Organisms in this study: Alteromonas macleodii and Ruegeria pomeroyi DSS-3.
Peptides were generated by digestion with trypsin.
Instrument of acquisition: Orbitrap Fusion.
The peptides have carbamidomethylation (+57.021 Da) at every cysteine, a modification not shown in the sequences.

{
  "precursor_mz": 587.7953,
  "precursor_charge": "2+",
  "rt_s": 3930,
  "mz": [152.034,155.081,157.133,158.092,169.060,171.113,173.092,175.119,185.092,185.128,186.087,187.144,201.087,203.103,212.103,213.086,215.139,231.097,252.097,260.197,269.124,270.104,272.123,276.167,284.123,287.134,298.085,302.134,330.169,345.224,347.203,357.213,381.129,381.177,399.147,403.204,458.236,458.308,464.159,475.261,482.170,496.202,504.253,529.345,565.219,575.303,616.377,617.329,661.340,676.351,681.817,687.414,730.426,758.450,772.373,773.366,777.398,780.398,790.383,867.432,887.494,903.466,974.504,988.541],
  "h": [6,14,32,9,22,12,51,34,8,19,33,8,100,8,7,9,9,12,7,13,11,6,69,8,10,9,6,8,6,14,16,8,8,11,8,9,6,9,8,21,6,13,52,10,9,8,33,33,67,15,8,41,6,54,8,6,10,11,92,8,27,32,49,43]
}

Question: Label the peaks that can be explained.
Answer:
y1 +R 175.119
y2 +T 276.167
y3 +A 347.203
y4 +Q 475.261
y5 +W 661.340
y6 +E 790.383
y7 +I 903.466
y8 +A 974.504
b2 +AE 201.087
b3 +A 272.123
y1-NH3 158.092
y4-NH3 458.236
y6-H2O 772.373
a2 173.092
int(AI-CO) 157.133
int(AI) 185.128

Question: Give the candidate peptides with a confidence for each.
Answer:
#1 AEAIEWQATR - 0.99
Another precursor seems to contribute: GQTEAASALGLR/2 at m/z 587.31, with b2 186.087, b3 287.134, y3 345.224, y4 458.308, y5 529.345, y6 616.377, y7 687.414, y8 758.450, y9 887.494, y10 988.541